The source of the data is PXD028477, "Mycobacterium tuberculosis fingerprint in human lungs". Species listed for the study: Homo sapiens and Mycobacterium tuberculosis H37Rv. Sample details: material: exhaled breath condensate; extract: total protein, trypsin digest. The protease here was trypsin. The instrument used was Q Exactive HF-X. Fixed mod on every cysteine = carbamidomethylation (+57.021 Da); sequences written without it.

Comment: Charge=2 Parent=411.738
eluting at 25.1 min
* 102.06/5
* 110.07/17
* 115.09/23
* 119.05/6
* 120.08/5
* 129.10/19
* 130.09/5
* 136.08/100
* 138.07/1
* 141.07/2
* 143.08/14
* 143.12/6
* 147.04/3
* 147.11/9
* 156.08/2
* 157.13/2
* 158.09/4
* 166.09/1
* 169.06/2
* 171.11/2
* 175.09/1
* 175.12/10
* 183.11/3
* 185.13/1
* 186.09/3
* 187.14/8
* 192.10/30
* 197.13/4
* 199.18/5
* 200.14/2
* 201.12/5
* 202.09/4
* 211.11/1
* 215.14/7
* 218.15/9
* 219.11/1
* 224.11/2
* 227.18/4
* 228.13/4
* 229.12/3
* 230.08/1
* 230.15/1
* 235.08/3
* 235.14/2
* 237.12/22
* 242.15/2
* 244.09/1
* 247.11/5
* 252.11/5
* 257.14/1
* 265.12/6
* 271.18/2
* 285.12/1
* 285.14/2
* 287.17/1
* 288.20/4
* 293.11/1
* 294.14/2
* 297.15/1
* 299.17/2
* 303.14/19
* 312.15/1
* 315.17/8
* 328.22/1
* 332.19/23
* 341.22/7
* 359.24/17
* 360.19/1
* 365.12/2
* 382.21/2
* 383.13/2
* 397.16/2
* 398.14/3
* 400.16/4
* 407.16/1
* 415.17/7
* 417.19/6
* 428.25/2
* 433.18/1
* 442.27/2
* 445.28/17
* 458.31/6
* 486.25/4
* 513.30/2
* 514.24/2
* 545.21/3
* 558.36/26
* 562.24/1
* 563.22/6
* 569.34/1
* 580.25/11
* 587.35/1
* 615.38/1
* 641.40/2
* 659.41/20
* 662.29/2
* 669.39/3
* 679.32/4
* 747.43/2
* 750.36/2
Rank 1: YTLINAK
Confidence: almost certain
Theoretical neutral mass: 821.4647 Da | Bond coverage: 6 of 6 | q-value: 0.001 | Protein's organism: Bos taurus | Neutral mass: 821.461 Da | Peptide ends: one end was not made by the enzyme | Order not fixed by the main ion series: none
Fragment matches: 147.11 -> y1, 218.15 -> y2, 332.19 -> y3, 445.28 -> y4, 558.36 -> y5, 659.41 -> y6, 265.12 -> b2, 129.10 -> y1-H2O, 130.09 -> y1-NH3, 200.14 -> y2-H2O, 201.12 -> y2-NH3, 315.17 -> y3-NH3, 428.25 -> y4-NH3, 641.40 -> y6-H2O, 247.11 -> b2-H2O, 360.19 -> b3-H2O, 237.12 -> a2, 158.09 -> int NA-CO, 186.09 -> int NA, 187.14 -> int TL-CO, 197.13 -> int TL-H2O, 199.18 -> int LI-CO, 215.14 -> int TL, 227.18 -> int LI, 228.13 -> int IN, 299.17 -> int INA, 328.22 -> int TLI, 341.22 -> int LIN, 442.27 -> int TLIN, 136.08 -> imm. Y